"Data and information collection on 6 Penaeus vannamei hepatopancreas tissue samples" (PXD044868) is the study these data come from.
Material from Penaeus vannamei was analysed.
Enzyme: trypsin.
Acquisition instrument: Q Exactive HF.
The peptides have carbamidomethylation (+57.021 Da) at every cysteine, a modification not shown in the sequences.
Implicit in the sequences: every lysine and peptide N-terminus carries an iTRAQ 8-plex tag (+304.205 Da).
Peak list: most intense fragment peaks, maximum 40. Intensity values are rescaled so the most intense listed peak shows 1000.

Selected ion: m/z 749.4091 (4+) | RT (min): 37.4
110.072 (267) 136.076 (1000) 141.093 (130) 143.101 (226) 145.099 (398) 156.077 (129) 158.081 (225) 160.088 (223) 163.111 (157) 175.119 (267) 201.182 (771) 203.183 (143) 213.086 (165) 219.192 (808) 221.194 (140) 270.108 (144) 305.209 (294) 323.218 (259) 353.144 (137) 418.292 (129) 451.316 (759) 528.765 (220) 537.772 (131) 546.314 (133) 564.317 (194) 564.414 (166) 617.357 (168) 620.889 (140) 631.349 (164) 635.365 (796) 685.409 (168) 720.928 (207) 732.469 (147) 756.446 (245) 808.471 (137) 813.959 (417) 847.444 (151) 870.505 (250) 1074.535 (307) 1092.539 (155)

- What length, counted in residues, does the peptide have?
  20 residues.

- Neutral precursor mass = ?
  By the relation M = (m/z − 1.00728) × 4, M is 2993.607 Da.

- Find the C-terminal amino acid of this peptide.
  Residue: lysine (K).

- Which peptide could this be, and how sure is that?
  TGTAPDGTSYLDAAEKDEIK
Confidence in the match: 99%

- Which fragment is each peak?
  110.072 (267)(?) 136.076 (1000)(imm(Y)) 141.093 (130)(?) 143.101 (226)(?) 145.099 (398)(?) 156.077 (129)(?) 158.081 (225)(?) 160.088 (223)(?) 163.111 (157)(?) 175.119 (267)(?) 201.182 (771)(?) 203.183 (143)(?) 213.086 (165)(int PD) 219.192 (808)(?) 221.194 (140)(?) 270.108 (144)(int PDG) 305.209 (294)(tag ion) 323.218 (259)(?) 353.144 (137)(?) 418.292 (129)(?) 451.316 (759)(y1) 528.765 (220)(?) 537.772 (131)(?) 546.314 (133)(b3-H2O) 564.317 (194)(?) 564.414 (166)(?) 617.357 (168)(b4-H2O) 620.889 (140)(y5²⁺) 631.349 (164)(?) 635.365 (796)(b4) 685.409 (168)(y6²⁺) 720.928 (207)(y7²⁺) 732.469 (147)(?) 756.446 (245)(y8²⁺) 808.471 (137)(y4) 813.959 (417)(y9²⁺) 847.444 (151)(b6) 870.505 (250)(y10²⁺) 1074.535 (307)(b9-H2O) 1092.539 (155)(b9)

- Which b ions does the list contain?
  b4, b6 and b9.